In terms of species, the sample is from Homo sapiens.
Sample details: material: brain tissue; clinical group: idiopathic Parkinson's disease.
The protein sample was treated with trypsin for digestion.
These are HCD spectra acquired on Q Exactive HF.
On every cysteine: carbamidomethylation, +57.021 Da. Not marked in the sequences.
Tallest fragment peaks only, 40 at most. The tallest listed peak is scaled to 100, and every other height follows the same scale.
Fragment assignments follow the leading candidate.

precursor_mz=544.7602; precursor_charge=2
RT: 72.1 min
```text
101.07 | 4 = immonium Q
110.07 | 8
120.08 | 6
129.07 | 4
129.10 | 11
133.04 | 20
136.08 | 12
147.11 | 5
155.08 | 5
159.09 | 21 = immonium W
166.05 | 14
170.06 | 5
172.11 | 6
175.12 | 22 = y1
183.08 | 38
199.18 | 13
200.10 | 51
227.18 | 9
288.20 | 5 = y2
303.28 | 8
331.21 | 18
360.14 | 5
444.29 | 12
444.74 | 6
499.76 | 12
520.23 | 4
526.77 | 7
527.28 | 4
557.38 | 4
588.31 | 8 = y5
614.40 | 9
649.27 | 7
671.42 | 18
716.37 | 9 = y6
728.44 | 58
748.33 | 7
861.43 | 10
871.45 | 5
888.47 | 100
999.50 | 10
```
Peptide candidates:
1) DAWQDNALR	highly likely
Modifications: none
Chemical formula: C46H69N15O16
Theoretical neutral mass: 1087.5047 Da
Share of listed intensity explained: 12%
Source protein: Microtubule-actin cross-linking factor 1, isoforms 1/2/3/4/5 (MACF1, Q9UPN3)
Protein positions: 1082-1090
Species: Homo sapiens
Measured neutral mass: 1087.506 Da
Likely interfering peptide: AQCGGGLLGVR (2+, m/z 544.29): b2 = 200.10; y3 = 331.21; b3 = 360.14; y4 = 444.29; y5 = 557.38; y6 = 614.40; y7 = 671.42; y8 = 728.44; y9 = 888.47